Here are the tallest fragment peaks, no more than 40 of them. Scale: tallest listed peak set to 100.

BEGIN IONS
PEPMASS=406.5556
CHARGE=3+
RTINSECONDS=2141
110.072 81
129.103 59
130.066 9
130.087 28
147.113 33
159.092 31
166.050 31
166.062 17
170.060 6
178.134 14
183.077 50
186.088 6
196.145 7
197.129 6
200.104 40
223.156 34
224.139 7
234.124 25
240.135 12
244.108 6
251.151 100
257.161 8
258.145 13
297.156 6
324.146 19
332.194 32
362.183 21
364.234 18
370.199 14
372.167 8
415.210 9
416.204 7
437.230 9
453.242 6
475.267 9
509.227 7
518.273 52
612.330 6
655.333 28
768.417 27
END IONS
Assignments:
mz,ion
147.11,y1 +K
332.19,y3 +GQ
518.27,y4 +W
655.33,y5 +H
768.42,y6 +L
453.24,y7(2+) +H
200.10,b2 +AQ
129.10,y1-H2O
130.09,y1-NH3
257.16,y2-H2O
258.15,y2-NH3
183.08,b2-NH3
186.09,internal GQ
223.16,internal LH-CO
244.11,internal WG
251.15,internal LH
324.15,internal HW
364.23,internal LHL
372.17,internal WGQ
437.23,internal LHW
509.23,internal HWGQ
110.07,imm(H)
159.09,imm(W)
Best candidate: AQLHLHWGQK (confident, 99%)
Formula: C56H84N18O13; Error: -1.3 ppm; Cleavages seen: 7 of 9; Protein: Carbonic anhydrase 14 (CA14, Q9ULX7); Precursor neutral mass: 1216.645 Da

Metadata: The material is from Homo sapiens. Fragmentation method: HCD.